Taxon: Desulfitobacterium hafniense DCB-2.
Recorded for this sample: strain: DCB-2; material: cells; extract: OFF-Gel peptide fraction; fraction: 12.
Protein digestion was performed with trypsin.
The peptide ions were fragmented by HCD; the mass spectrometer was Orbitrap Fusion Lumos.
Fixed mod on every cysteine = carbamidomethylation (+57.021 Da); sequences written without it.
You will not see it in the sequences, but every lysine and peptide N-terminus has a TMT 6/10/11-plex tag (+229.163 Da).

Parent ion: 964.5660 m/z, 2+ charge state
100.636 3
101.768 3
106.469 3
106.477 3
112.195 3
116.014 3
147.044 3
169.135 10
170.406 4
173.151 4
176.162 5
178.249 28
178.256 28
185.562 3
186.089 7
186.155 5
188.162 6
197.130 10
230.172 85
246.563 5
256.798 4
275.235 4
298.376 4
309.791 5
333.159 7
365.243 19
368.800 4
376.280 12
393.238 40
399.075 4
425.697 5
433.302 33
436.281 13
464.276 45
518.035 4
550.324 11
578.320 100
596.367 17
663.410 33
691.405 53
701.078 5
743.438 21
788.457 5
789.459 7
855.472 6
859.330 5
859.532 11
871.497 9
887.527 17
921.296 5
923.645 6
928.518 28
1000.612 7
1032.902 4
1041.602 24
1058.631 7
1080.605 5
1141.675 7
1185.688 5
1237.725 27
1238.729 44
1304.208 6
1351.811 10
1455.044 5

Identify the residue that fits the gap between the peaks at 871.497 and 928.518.
Gap of 57.021 observed, consistent with residue mass 57.021 for glycine (G).

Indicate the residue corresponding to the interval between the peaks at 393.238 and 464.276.
That is a gap of 71.038, so it matches alanine (A) (residue mass 71.037).

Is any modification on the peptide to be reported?
No modifications to list.

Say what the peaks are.
b3 = 578.320; tag ion = 230.172; b4 = 691.405; b2 = 464.276; b1 = 393.238; a4 = 663.410; y2 = 433.302; y6 = 928.518; y9 = 1237.725; y7 = 1041.602; y4 = 743.438; a1 = 365.243; b6 = 887.527; y3 = 596.367; a2 = 436.281; y1 = 376.280; a3 = 550.324; a6 = 859.532; int. PV = 197.130; int. PV-CO = 169.135; y5 = 871.497; int. AN = 186.089; int. GQF = 333.159; b7 = 1000.612; b5 = 788.457; b9 = 1185.688

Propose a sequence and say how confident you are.
1. YANLPVLGQFYGK (prob. 0.99)

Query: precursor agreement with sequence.
The m/z calculates to 964.5559, so the error is +10.4 ppm.